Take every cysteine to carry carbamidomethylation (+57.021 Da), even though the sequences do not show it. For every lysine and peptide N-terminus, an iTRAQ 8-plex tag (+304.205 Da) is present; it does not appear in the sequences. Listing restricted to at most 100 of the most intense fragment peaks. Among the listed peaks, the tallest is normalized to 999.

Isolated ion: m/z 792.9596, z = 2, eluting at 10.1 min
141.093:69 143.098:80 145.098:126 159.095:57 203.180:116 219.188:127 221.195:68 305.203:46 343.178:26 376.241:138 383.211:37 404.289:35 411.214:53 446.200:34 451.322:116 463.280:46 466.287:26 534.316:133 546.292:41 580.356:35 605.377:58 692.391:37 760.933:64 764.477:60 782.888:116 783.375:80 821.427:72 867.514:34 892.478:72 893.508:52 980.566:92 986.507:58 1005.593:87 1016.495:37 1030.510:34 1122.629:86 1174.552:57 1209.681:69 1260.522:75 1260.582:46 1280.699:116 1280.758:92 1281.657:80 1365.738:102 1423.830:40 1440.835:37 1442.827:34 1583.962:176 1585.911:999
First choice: ASAASEAIEK
Est. probability: 99%
Chemical formula: C54[13C]14H117N17[15N]2O23
Precursor mass error: +4.2 ppm
Backbone bonds with an ion: 9 of 9
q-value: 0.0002
Observed mass: 1583.905 Da
Order not fixed by the main ion series: none
Ions assigned: 534.316 (b3); 451.322 (y1); 980.566 (y6); 1122.629 (y8); 892.478 (b7); 821.427 (b6); 1209.681 (y9); 764.477 (y4); 893.508 (y5); 463.280 (b2); 692.391 (b5); 580.356 (y2)

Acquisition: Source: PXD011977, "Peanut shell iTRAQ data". Sample organism: Arachis hypogaea. Recorded for this sample: run type: fraction series; material: shell; extract: high-pH reversed-phase peptide fraction; itraq channels: mixed treatment conditions. The peptides come from proteins digested with trypsin. Source instrument: TripleTOF 5600.